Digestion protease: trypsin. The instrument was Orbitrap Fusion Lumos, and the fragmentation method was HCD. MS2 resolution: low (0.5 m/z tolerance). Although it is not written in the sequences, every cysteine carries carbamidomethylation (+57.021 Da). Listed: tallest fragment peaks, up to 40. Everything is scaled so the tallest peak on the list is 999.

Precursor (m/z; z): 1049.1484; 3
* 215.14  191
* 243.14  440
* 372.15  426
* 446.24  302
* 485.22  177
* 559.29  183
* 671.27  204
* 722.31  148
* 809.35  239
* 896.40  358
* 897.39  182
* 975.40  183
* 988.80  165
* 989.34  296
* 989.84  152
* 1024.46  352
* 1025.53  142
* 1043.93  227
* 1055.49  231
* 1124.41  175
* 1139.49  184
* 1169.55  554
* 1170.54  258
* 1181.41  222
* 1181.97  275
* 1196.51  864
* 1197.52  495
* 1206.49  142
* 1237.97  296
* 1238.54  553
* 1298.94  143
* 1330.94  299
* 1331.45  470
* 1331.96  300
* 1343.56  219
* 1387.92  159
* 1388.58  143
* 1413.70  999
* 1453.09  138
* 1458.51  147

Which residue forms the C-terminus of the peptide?
R = arginine.

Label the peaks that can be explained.
215.14 -> a2; 243.14 -> b2; 372.15 -> b3; 446.24 -> y4; 485.22 -> b4; 559.29 -> y5; 671.27 -> b5; 722.31 -> y6; 809.35 -> y7; 896.40 -> y8; 897.39 -> y8 isotope; 975.40 -> b15++; 989.34 -> y17++; 1024.46 -> y9; 1025.53 -> y9 isotope; 1055.49 -> b8; 1124.41 -> y19++; 1139.49 -> y10; 1169.55 -> b9; 1170.54 -> b9 isotope; 1181.97 -> y20++; 1196.51 -> y11; 1197.52 -> y11 isotope; 1237.97 -> y21++; 1331.45 -> y22++; 1343.56 -> y12; 1387.92 -> y23++; 1413.70 -> b11

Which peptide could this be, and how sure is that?
LEELWLDRNPM[Oxidation]CDNFGDQSSYISAIR
Reliability: 99%

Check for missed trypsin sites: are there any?
Yes; the enzyme missed 1, after R8.

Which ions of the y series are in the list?
y4, y5, y6, y7, y8, y9, y10, y11, y12, y17, y19, y20, y21, y22 and y23.

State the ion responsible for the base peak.
Ion: b11. m/z: 1413.70. Corresponds to the first 11 residues (LEELWLDRNPM), charge 1+.